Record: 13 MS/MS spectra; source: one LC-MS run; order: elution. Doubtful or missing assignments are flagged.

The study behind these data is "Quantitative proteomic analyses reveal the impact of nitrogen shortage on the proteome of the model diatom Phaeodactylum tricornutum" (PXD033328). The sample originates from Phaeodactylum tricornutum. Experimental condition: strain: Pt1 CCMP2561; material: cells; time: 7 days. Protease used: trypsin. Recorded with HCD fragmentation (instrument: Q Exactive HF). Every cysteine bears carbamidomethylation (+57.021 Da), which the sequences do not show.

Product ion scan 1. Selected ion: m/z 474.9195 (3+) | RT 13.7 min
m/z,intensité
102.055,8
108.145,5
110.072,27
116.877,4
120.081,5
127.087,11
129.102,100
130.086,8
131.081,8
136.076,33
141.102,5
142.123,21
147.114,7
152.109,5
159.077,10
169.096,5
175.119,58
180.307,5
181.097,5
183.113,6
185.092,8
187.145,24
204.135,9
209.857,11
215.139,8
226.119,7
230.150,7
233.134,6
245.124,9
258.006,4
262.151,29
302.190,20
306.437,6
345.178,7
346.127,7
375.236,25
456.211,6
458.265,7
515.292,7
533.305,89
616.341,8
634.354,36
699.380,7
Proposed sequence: LTKDETTTGTLSR
Probability: 99%
Matched intensity: 51%
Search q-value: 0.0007
From protein: PDZ domain-containing protein (PHATRDRAFT_47657, B7G4F8)
Residues the ladder does not order: L1-T2, K3-D4, E5-T7, G9-T10
Peak annotations:
175.119 → y1+ +R
262.151 → y2+ +S
375.236 → y3+ +L
533.305 → y5+ +GT
634.354 → y6+ +T
215.139 → b2+ +LT
458.265 → b4+ +KD
245.124 → y2-NH3+
515.292 → y5-H2O+
616.341 → y6-H2O+
187.145 → a2+
131.081 → int TG-CO
159.077 → int TG
230.150 → int TK
345.178 → int TKD
346.127 → int DET
102.055 → immonium E

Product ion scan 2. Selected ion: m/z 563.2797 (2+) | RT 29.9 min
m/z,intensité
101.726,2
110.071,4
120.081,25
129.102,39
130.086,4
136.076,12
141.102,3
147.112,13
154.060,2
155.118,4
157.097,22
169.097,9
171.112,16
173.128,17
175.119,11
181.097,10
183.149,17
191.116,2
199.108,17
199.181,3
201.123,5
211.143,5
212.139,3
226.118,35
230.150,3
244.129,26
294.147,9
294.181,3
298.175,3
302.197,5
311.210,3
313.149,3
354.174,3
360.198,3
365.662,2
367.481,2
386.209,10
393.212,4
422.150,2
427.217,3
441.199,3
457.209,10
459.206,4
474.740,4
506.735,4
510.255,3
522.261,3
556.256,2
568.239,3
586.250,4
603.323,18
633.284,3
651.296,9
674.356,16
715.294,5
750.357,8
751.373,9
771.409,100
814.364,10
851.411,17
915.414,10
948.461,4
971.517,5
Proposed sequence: LPTVEEYM[+15.9949]K
Probability: 99%
Matched intensity: 30%
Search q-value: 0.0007
From protein: Aconitate hydratase B (PHATRDRAFT_26290, B7FUR4)
Residues the ladder does not order: none
Peak annotations:
147.112 → y1+ +K
294.147 → y2+ +M[+15.9949]
457.209 → y3+ +Y
586.250 → y4+ +E
715.294 → y5+ +E
814.364 → y6+ +V
915.414 → y7+ +T
506.735 → y8++ +P
211.143 → b2+ +LP
129.102 → y1-H2O+
130.086 → y1-NH3+
230.150 → y2-CH4SO+
393.212 → y3-CH4SO+
568.239 → y4-H2O+
651.296 → y5-CH4SO+
851.411 → y7-CH4SO+
948.461 → y8-CH4SO+
294.181 → b3-H2O+
183.149 → a2+
136.076 → immonium Y

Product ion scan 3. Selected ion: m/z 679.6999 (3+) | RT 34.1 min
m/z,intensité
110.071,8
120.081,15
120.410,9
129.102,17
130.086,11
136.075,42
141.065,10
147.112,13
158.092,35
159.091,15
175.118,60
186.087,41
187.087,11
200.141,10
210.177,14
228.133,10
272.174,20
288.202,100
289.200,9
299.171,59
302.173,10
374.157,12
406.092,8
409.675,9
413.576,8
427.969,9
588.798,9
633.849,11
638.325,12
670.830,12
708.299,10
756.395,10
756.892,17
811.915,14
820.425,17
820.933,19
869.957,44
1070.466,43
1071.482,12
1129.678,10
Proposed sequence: NAIVQASSPELGNRPQSIR
Probability: 90%
Matched intensity: 56%
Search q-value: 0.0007
From protein: ATP-dependent zinc metalloprotease FtsH (ftsH, A0A6B9XNC3)
Residues the ladder does not order: N1-A2, A6-S8, P9-S17
Peak annotations:
175.118 → y1+ +R
288.202 → y2+ +I
633.849 → y11++
756.395 → y14++ +ASS
820.425 → y15++ +Q
869.957 → y16++ +V
186.087 → b2+ +NA
299.171 → b3+ +I
811.915 → y15-NH3++
158.092 → a2+
228.133 → int VQ
187.087 → b2+ isotope
756.892 → y14++ isotope
820.933 → y15++ isotope

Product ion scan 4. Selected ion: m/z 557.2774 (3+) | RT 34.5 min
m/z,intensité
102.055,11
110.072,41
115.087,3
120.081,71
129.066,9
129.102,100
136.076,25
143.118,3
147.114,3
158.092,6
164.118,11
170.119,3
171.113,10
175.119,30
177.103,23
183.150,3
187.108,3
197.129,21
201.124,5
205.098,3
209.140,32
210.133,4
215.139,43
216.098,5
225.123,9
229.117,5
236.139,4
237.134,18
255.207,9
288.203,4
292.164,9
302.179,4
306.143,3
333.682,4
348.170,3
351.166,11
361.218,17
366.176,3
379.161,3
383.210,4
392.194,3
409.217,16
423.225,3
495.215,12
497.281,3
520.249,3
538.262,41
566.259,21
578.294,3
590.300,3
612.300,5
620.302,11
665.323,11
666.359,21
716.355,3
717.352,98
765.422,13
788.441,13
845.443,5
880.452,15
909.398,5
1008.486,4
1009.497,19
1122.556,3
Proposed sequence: EIGFTGGYKPGSDVSR
Probability: 90%
Matched intensity: 38%
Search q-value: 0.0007
From protein: DUF1995 domain-containing protein (PHATRDRAFT_40199, B7GAR8)
Residues the ladder does not order: E1-F4, G6-Y8, G11-D13, V14-S15
Peak annotations:
175.119 → y1+ +R
361.218 → y3+ +VS
620.302 → y6+ +GSD
717.352 → y7+ +P
845.443 → y8+ +K
423.225 → y8++
1122.556 → y11+ +GGY
612.300 → y12++ +T
158.092 → y1-NH3+
225.123 → b2-H2O+
102.055 → a1+
215.139 → a2+
216.098 → int TGG
306.143 → int GFT
379.161 → int TGGY
120.081 → immonium F
136.076 → immonium Y

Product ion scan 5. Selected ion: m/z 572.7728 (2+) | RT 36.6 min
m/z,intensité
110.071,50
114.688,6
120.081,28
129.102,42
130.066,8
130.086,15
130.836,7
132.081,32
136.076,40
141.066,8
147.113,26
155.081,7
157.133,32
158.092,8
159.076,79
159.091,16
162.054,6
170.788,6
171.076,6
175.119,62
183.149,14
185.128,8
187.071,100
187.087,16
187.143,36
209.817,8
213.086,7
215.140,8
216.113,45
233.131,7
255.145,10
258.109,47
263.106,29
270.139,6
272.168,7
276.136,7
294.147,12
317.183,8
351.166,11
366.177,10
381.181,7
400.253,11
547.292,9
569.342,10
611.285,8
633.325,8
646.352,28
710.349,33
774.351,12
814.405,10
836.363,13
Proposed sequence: DAALYM[+15.9949]IGM[+15.9949]K
Probability: 99%
Matched intensity: 44%
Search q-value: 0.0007
From protein: Annexin (PHATR_44109, B5Y5D4)
Residues the ladder does not order: D1-A2, M6-I7
Peak annotations:
147.113 → y1+ +K
294.147 → y2+ +M[+15.9949]
351.166 → y3+ +G
611.285 → y5+ +M[+15.9949]I
774.351 → y6+ +Y
187.071 → b2+ +DA
258.109 → b3+ +A
129.102 → y1-H2O+
130.086 → y1-NH3+
276.136 → y2-H2O+
400.253 → y4-CH4SO+
547.292 → y5-CH4SO+
710.349 → y6-CH4SO+
159.076 → a2+
136.076 → immonium Y

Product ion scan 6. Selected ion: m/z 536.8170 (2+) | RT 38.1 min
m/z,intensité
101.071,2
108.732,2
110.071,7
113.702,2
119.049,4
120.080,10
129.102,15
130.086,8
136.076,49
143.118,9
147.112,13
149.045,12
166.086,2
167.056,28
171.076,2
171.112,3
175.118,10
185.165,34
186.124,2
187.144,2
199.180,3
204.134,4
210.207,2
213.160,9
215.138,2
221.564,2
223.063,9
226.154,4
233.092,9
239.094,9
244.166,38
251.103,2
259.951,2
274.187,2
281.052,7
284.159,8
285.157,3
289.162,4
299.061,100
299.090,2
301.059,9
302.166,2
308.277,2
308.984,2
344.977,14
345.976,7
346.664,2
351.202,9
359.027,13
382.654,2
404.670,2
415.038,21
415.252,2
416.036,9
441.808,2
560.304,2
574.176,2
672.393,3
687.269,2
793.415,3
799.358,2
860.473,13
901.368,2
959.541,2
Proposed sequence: IVSTILSDPK
Probability: 99%
Matched intensity: 25%
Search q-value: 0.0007
From protein: Aspartate aminotransferase (PTTT1_LOCUS37466, A0A8J9X9Q8)
Residues the ladder does not order: S3-T4, I5-D8
Peak annotations:
147.112 → y1+ +K
244.166 → y2+ +P
672.393 → y6+
860.473 → y8+ +ST
959.541 → y9+ +V
213.160 → b2+ +IV
129.102 → y1-H2O+
130.086 → y1-NH3+
226.154 → y2-H2O+
185.165 → a2+
415.252 → int STIL

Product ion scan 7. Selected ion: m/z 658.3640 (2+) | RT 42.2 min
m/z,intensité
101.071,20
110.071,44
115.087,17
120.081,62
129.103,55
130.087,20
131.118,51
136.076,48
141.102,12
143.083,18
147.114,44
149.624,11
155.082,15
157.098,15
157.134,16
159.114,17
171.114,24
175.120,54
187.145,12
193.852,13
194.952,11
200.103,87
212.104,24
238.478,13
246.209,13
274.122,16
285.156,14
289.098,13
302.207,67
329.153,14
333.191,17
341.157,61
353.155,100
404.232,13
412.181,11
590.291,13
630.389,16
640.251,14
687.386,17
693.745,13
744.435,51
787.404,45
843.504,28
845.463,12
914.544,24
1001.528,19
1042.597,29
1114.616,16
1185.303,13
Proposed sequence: LCQAVNATALVR
Probability: 99%
Matched intensity: 18%
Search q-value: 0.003
From protein: CCT-theta (PTTT1_LOCUS34590, A0A8J9S9C1)
Residues the ladder does not order: L1-C2, A7-V11
Peak annotations:
175.120 → y1+ +R
630.389 → y6+
744.435 → y7+ +N
843.504 → y8+ +V
914.544 → y9+ +A
1042.597 → y10+ +Q
274.122 → b2+ +LC
101.071 → immonium Q

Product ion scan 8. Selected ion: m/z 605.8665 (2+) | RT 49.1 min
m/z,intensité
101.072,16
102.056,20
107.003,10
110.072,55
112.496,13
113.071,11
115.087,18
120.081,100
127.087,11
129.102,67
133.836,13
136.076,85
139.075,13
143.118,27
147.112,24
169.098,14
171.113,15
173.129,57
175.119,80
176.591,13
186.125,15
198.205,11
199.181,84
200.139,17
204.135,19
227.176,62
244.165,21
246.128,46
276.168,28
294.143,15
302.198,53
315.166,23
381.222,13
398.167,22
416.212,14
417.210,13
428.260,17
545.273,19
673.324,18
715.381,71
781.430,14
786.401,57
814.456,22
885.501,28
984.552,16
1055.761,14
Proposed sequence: LIVAVGGNALQR
Probability: 90%
Matched intensity: 27%
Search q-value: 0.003
From protein: Aspartate/glutamate/uridylate kinase domain-containing protein (PTTT1_LOCUS29331, A0A8J9X637)
Residues the ladder does not order: G6-Q11
Peak annotations:
175.119 → y1+ +R
715.381 → y7+
814.456 → y8+ +V
885.501 → y9+ +A
984.552 → y10+ +V
227.176 → b2+ +LI
199.181 → a2+
101.072 → immonium Q

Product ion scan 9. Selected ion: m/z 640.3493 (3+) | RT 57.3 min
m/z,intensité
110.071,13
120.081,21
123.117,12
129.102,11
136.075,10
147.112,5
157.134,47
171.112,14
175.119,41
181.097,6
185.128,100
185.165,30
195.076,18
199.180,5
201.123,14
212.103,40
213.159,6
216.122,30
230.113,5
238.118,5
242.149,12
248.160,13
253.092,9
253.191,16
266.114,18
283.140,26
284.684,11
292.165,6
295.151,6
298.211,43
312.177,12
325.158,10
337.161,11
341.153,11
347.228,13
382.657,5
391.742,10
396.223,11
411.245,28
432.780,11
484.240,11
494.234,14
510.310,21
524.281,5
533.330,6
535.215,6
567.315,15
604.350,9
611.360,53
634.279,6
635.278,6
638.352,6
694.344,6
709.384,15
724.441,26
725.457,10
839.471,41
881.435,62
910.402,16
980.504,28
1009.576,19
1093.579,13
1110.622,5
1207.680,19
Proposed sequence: NPALQTSPTGLDITVVHR
Probability: 99%
Matched intensity: 37%
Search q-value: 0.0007
From protein: PBP domain-containing protein (PTTT1_LOCUS46460, A0A8J9SEY6)
Residues the ladder does not order: N1-P2, T6-S7, G10-L11
Peak annotations:
175.119 → y1+ +R
312.177 → y2+ +H
411.245 → y3+ +V
510.310 → y4+ +V
611.360 → y5+ +T
724.441 → y6+ +I
839.471 → y7+ +D
1009.576 → y9+ +GL
1110.622 → y10+ +T
1207.680 → y11+ +P
212.103 → b2+ +NP
283.140 → b3+ +A
396.223 → b4+ +L
524.281 → b5+ +Q
295.151 → y2-NH3+
195.076 → b2-NH3+
266.114 → b3-NH3+
694.344 → b7-H2O+
484.240 → int PTGLD
110.071 → immonium H
Another precursor seems to contribute: IALVGDAAGYVTK (2+, m/z 639.36): y1+ 147.112, b2+ 185.128, y2+ 248.160, b3+ 298.211, y3+ 347.228, y5+ 567.315, y6+ 638.352, y7+ 709.384, y9+ 881.435, y10+ 980.504, y11+ 1093.579

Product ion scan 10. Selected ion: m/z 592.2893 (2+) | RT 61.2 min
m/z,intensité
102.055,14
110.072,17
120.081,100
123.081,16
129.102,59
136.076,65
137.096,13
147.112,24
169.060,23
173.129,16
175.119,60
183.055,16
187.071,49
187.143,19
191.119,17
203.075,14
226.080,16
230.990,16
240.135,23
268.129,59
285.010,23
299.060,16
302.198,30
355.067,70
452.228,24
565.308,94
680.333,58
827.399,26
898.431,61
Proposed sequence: EGVAFDIGGYR
Probability: 99%
Matched intensity: 61%
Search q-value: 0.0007
From protein: phosphoserine transaminase (PTTT1_LOCUS269, A0A8J9WZU8)
Residues the ladder does not order: E1-G2, G8-Y10
Peak annotations:
175.119 → y1+ +R
452.228 → y4+ +GGY
565.308 → y5+ +I
680.333 → y6+ +D
827.399 → y7+ +F
898.431 → y8+ +A
187.071 → b2+ +EG
169.060 → b2-H2O+
268.129 → b3-H2O+
102.055 → a1+
120.081 → immonium F
136.076 → immonium Y

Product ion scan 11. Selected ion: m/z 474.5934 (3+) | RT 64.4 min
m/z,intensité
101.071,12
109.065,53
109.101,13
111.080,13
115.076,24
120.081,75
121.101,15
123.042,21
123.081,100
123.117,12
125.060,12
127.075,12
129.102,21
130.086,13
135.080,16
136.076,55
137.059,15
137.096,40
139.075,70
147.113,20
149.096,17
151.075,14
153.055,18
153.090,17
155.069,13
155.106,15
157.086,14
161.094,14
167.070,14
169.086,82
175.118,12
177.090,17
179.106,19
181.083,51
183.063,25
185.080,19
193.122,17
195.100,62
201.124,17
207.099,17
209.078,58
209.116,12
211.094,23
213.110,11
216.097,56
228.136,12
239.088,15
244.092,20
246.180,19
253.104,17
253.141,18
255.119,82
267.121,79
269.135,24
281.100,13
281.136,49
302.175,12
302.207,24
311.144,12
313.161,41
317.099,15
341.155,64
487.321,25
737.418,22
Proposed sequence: SQINELSYLQVK
Probability: 90%
Matched intensity: 13%
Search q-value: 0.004
Residues the ladder does not order: S1-Q2, I3-L6, S7-Y8, L9-Q10
Peak annotations:
147.113 → y1+ +K
246.180 → y2+ +V
487.321 → y4+ +LQ
737.418 → y6+ +SY
216.097 → b2+ +SQ
129.102 → y1-H2O+
130.086 → y1-NH3+
101.071 → immonium Q
136.076 → immonium Y

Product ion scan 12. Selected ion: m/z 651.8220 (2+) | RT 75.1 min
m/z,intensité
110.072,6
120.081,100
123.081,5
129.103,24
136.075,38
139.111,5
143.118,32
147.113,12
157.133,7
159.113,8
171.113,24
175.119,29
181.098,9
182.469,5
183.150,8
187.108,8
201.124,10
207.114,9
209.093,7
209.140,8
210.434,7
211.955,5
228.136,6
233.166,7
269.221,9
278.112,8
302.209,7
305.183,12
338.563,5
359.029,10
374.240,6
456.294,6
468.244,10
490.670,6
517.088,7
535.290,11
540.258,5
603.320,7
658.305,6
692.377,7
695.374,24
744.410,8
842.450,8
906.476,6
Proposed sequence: EPFSFGGLYGTK
Probability: 90%
Matched intensity: 44%
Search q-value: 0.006
From protein: methylmalonate-semialdehyde dehydrogenase (CoA acylating) (PTTT1_LOCUS13502, A0A8J9THY1)
Residues the ladder does not order: E1-S4, G6-L8, G10-T11
Peak annotations:
147.113 → y1+ +K
305.183 → y3+ +GT
468.244 → y4+ +Y
695.374 → y7+ +GGL
842.450 → y8+ +F
129.103 → y1-H2O+
209.093 → b2-H2O+
228.136 → int GGL
120.081 → immonium F
136.075 → immonium Y

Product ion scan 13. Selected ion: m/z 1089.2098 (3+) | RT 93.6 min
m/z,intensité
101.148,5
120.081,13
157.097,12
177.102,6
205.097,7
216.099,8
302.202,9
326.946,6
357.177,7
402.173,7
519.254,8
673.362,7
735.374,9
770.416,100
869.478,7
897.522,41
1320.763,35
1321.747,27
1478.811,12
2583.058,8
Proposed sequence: GFSQVPQLTASHPIDVNDDFDLVPPAATGTR
Probability: 60%
Peak annotations:
673.362 → y7+
770.416 → y8+ +P
869.478 → y9+ +V
205.097 → b2+ +GF
519.254 → b5+ +SQV
402.173 → b4-H2O+
177.102 → a2+
216.099 → int SQ
120.081 → immonium F